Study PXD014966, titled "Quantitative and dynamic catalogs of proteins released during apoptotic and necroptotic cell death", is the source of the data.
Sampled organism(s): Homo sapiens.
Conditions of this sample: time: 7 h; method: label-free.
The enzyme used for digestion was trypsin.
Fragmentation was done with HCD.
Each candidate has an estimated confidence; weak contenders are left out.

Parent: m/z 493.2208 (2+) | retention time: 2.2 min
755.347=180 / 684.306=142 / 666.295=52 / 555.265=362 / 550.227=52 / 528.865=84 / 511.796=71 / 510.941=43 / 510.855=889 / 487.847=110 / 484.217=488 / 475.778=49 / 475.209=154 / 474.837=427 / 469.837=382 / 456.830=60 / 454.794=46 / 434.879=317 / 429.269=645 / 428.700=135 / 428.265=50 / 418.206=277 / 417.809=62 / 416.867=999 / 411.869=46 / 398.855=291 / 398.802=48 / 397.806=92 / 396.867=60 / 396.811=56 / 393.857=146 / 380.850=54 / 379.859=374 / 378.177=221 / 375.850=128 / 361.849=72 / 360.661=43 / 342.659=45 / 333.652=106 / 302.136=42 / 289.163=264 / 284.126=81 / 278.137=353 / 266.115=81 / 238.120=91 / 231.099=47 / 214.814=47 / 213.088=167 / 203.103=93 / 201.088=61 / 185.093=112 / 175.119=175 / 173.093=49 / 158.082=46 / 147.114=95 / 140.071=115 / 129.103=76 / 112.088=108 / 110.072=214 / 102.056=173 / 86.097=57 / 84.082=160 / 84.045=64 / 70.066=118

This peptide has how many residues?
Residue count: 8.

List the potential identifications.
1. ETAEHENR [99%]

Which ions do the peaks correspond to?
* 84.045 = imm E-H2O
* 102.056 = a1
* 110.072 = imm H
* 112.088 = imm R-NH3
* 175.119 = y1
* 203.103 = a2
* 213.088 = b2-H2O
* 231.099 = b2
* 278.137 = y4^2
* 284.126 = b3-H2O
* 289.163 = y2
* 302.136 = b3
* 333.652 = y5-H2O^2
* 342.659 = y5^2
* 378.177 = y6^2
* 418.206 = y3
* 428.700 = y7^2
* 484.217 = prec-H2O^2
* 550.227 = b5-H2O
* 555.265 = y4
* 666.295 = y5-H2O
* 684.306 = y5
* 755.347 = y6

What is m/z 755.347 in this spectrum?
m/z 755.347, ion y6, the last 6 residues (AEHENR), charge 1+.

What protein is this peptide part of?
Equilibrative nucleobase transporter 1 (SLC43A3, Q8NBI5), residues 237 to 244.